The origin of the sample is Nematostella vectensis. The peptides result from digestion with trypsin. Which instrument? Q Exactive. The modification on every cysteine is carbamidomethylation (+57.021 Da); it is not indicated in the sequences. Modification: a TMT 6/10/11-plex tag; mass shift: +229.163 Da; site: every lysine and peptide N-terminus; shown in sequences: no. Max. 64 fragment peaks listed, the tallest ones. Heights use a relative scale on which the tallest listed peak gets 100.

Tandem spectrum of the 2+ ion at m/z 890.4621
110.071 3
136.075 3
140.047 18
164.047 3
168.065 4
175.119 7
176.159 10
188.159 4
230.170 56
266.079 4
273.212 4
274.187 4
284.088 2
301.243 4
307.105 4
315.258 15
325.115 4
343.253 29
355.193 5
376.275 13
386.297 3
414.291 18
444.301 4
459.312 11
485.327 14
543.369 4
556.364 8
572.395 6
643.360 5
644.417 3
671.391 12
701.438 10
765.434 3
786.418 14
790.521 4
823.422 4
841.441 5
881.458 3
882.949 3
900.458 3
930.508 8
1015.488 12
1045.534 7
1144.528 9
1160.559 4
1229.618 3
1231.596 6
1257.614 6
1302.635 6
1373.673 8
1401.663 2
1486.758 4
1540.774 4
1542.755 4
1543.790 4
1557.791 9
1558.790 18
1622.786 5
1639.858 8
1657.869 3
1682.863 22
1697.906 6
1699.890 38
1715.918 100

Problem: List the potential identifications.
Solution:
- LAAADDNDELM(ox)K (99%)

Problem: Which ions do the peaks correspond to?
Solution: {"376.275": "y1", "765.434": "y4", "343.253": "b1", "414.291": "b2", "485.327": "b3", "556.364": "b4", "671.391": "b5", "786.418": "b6", "900.458": "b7", "1015.488": "b8", "1144.528": "b9", "1257.614": "b10", "459.312": "y2-CH4SO", "572.395": "y3-CH4SO", "701.438": "y4-CH4SO", "930.508": "y6-CH4SO", "1045.534": "y7-CH4SO", "1160.559": "y8-CH4SO", "1231.596": "y9-CH4SO", "1302.635": "y10-CH4SO", "1373.673": "y11-CH4SO", "315.258": "a1", "386.297": "a2", "1229.618": "a10", "881.458": "prec-H2O^2", "230.170": "tag ion"}

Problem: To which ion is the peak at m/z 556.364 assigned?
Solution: That peak, m/z 556.364, is b4: the first 4 residues (LAAA), charge 1+.

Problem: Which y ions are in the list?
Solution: y1 and y4.

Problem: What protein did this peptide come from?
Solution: Uncharacterized protein (NEMVEDRAFT_v1g246748, A7SQE6), residues 789 to 800.

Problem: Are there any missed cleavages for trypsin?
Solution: No.